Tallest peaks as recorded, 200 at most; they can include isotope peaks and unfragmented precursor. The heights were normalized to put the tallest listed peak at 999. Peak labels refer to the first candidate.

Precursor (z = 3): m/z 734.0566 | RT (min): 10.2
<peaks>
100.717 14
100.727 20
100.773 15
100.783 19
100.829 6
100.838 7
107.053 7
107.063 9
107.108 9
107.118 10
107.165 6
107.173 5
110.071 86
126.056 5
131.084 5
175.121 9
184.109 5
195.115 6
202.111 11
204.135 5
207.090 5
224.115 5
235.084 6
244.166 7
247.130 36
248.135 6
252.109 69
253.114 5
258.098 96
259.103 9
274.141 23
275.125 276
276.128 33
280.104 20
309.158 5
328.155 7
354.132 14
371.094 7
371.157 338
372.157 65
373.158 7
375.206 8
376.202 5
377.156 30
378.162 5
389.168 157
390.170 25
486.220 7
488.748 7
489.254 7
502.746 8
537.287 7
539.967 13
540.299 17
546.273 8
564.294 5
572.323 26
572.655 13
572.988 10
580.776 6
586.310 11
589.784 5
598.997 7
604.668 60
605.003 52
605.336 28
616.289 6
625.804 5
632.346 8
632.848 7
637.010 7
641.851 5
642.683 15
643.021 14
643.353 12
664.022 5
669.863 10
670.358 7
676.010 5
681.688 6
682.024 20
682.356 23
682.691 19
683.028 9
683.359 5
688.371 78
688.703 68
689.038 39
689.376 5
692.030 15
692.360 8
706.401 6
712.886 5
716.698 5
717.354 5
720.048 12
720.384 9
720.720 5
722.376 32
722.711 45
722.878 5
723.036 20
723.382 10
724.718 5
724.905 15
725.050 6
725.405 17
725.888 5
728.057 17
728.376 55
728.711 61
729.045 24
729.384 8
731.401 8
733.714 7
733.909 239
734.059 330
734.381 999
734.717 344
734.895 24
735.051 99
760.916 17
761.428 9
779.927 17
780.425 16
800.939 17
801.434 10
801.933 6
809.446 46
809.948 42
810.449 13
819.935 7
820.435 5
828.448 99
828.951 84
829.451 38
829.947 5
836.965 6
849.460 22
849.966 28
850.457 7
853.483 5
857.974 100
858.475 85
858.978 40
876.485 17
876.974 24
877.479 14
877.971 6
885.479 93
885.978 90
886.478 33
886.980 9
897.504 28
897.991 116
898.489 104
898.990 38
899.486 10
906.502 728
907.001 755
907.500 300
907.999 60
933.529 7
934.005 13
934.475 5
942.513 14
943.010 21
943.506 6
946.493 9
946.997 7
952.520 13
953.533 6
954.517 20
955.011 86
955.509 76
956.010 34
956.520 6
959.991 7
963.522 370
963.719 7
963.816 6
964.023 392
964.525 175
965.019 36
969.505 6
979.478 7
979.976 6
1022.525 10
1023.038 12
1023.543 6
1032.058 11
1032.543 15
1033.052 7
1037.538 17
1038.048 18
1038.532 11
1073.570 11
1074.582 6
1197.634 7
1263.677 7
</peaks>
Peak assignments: y1 = 175.121, y3 = 489.254, y4 = 586.310, y8 = 1073.570, y8++ = 537.287, y12++ = 760.916, y13++ = 809.446, y14++ = 857.974, y15++ = 906.502, y15+++ = 604.668, y16++ = 963.522, y16+++ = 642.683, y17++ = 1032.058, y17+++ = 688.371, b2 = 275.125, b3 = 389.168, b4 = 486.220, b10++ = 564.294, y13-NH3++ = 800.939, y14-NH3++ = 849.460, y15-NH3++ = 897.991, y16-NH3++ = 955.011, b3-H2O = 371.157, a2 = 247.130, p-H2O+++ = 728.057, p-NH3+++ = 728.376, p+++ = 734.059, int(HN-CO) = 224.115, int(HN) = 252.109, int(NPP) = 309.158, imm. H = 110.071, a2 isotope = 248.135, int(HN) isotope = 253.114, b2 isotope = 276.128, b3-H2O isotope = 372.157, b3-H2O 2nd isotope = 373.158, b3 isotope = 390.170, y15+++ isotope = 605.003, y15+++ 2nd isotope = 605.336, y16+++ isotope = 643.021, y16+++ 2nd isotope = 643.353, y17+++ isotope = 688.703, y17+++ 2nd isotope = 689.038, y17+++ 3rd isotope = 689.376, p-NH3+++ isotope = 728.711, p-NH3+++ 2nd isotope = 729.045, p-NH3+++ 3rd isotope = 729.384, y13-NH3++ isotope = 801.434, y13-NH3++ 2nd isotope = 801.933, y13++ isotope = 809.948, y13++ 2nd isotope = 810.449, y14-NH3++ isotope = 849.966, y14++ isotope = 858.475, y14++ 2nd isotope = 858.978, y15-NH3++ isotope = 898.489, y15-NH3++ 2nd isotope = 898.990, y15-NH3++ 3rd isotope = 899.486, y15++ isotope = 907.001, y15++ 2nd isotope = 907.500, y15++ 3rd isotope = 907.999, y16-NH3++ isotope = 955.509, y16-NH3++ 2nd isotope = 956.010, y16-NH3++ 3rd isotope = 956.520, y16++ isotope = 964.023, y16++ 2nd isotope = 964.525, y16++ 3rd isotope = 965.019, y8 isotope = 1074.582
Leading candidate: HHNPPPPPPRPPHRPQWR
Confidence: 99%
Mods: none
Calculated mass: 2199.1463 Da
Intensity explained: 62%
Protein's organism: Akkermansia muciniphila
Measured neutral mass: 2199.148 Da
Order not shown by the fragments: P7-R10, P11-R14, Q16-W17

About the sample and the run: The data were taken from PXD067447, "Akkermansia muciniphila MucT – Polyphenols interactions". Organism(s): Akkermansia muciniphila ATCC BAA-835. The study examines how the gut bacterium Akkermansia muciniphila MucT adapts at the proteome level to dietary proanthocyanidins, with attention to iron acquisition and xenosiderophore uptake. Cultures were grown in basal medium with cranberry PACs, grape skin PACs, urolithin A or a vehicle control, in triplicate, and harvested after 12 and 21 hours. Digestion: trypsin. The spectra come from Orbitrap Exploris 480, and fragmentation was by HCD.